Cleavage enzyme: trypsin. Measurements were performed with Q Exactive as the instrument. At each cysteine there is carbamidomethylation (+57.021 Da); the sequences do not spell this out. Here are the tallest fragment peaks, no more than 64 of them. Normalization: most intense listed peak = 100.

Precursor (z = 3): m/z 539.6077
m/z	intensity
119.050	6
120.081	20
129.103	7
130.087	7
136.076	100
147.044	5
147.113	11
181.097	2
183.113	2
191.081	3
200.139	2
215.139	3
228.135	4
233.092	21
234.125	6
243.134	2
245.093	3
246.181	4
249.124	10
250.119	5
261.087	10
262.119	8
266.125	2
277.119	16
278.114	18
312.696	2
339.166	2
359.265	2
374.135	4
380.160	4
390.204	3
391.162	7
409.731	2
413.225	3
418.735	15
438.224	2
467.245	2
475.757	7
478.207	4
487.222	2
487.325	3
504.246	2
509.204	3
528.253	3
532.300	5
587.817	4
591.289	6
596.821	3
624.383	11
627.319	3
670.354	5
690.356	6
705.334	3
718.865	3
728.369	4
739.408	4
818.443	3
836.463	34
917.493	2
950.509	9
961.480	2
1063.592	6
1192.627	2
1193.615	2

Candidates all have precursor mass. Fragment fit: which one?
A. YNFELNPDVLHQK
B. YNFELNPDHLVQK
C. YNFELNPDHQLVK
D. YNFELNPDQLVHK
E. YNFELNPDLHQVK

C fits best. Matched b and y fragment ions: 14 for A, 15 for B, 17 for C, 14 for D and 15 for E.

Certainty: firm
Ion assignments: 120.081 (imm F); 129.103 (y1-H2O); 130.087 (y1-NH3); 136.076 (imm Y); 147.113 (y1); 200.139 (int. LN-CO); 215.139 (int. EL-CO); 228.135 (int. LN); 234.125 (int. NF-CO); 243.134 (int. EL); 246.181 (y2); 249.124 (int. FE-CO); 250.119 (a2); 261.087 (b2-NH3); 262.119 (int. NF); 266.125 (int. HQ); 277.119 (int. FE); 278.114 (b2); 312.696 (y5++); 359.265 (y3); 390.204 (int. FEL); 391.162 (int. NFE); 409.731 (y7-H2O++); 418.735 (y7++); 467.245 (y8-NH3++); 475.757 (y8++); 478.207 (int. PDHQ); 487.325 (y4); 504.246 (int. NFEL); 532.300 (y9++); 587.817 (y10-H2O++); 591.289 (int. PDHQL); 596.821 (y10++); 624.383 (y5); 670.354 (y11++); 690.356 (int. PDHQLV); 718.865 (y12-NH3++); 739.408 (y6); 836.463 (y7); 950.509 (y8); 1063.592 (y9); 1192.627 (y10); 1193.615 (y10 13C)